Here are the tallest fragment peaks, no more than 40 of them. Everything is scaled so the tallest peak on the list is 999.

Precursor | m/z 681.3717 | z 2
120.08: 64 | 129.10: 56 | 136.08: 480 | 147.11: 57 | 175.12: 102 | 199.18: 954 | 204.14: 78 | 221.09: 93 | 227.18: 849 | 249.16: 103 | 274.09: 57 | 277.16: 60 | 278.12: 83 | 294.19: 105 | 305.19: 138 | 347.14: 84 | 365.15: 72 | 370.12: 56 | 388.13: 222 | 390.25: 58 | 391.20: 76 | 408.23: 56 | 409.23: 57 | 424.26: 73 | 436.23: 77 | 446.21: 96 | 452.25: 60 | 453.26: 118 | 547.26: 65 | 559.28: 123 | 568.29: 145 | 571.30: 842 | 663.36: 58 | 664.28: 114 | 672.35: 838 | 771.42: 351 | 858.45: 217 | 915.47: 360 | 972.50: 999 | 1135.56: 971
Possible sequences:
- ILYGGSVTPNNAR (prob. 99%)
Formula: C59H96N18O19
Intensity explained: 82%
Backbone bonds with an ion: 8 of 12
Precursor neutral mass: 1360.729 Da
Order taken from the database: P9-A12
Ions assigned: imm Y at 136.08, y1 at 175.12, a2 at 199.18, int YG at 221.09, b2 at 227.18, int LY-CO at 249.16, int LY at 277.16, int YGG at 278.12, int YGGS at 365.15, b3 at 390.25, int LYGG at 391.20, y11-H2O++ at 559.28, y11++ at 568.29, y5 at 571.30, y6 at 672.35, y7 at 771.42, y8 at 858.45, y9 at 915.47, y10 at 972.50, y11 at 1135.56

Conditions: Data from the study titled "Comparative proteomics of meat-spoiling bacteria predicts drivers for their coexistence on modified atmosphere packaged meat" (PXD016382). Recorded for this sample: material: bacterial cells; medium: meat simulation medium; time: exponential growth phase. The proteins had been digested by trypsin. MS instrument: Q Exactive HF-X | fragmentation: HCD.